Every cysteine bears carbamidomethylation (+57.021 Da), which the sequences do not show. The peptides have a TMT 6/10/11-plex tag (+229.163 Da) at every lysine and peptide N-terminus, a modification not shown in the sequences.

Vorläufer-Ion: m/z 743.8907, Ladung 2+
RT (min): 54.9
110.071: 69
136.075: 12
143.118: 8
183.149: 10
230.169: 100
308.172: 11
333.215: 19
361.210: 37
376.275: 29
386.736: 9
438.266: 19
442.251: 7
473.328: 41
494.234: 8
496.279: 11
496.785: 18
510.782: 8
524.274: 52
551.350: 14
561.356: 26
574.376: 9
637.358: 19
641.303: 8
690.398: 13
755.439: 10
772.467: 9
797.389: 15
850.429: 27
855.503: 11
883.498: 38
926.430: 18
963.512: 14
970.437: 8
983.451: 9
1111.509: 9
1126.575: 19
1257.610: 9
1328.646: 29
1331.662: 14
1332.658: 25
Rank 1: MYICEGQK (prob. 99%)
Modified residues: only the fixed ones | Elemental formula: C59[13C]8H109N13[15N]2O18S2 | Calculated mass: 1485.7726 Da | Mass error: -3.8 ppm | Matched intensity: 52% | Bonds covered: 7 of 7 | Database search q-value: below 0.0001 | Protein: Troponin I (wupA, P36188) | Species: Drosophila melanogaster | Order not fixed by the main ion series: none
Marked peaks: {"136.075": "imm(Y)", "230.169": "whole tag", "333.215": "a1+", "361.210": "b1+", "376.275": "y1+", "496.279": "a2+", "524.274": "b2+", "561.356": "y3+", "637.358": "b3+", "690.398": "y4+", "797.389": "b4+", "850.429": "y5+", "926.430": "b5+", "963.512": "y6+", "983.451": "b6+", "1111.509": "b7+", "1126.575": "y7+"}

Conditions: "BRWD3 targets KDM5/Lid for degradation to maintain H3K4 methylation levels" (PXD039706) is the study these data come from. Sample species: Drosophila melanogaster. Conditions of this sample: material: embryos; time: 18-24 h after egg laying; extract: anti-HA immunoprecipitation; mixed conditions: BRWD3-HA IP and Oregon-R control IP, 3 replicates each. enzyme=trypsin. Data were collected with HCD fragmentation on Orbitrap Fusion.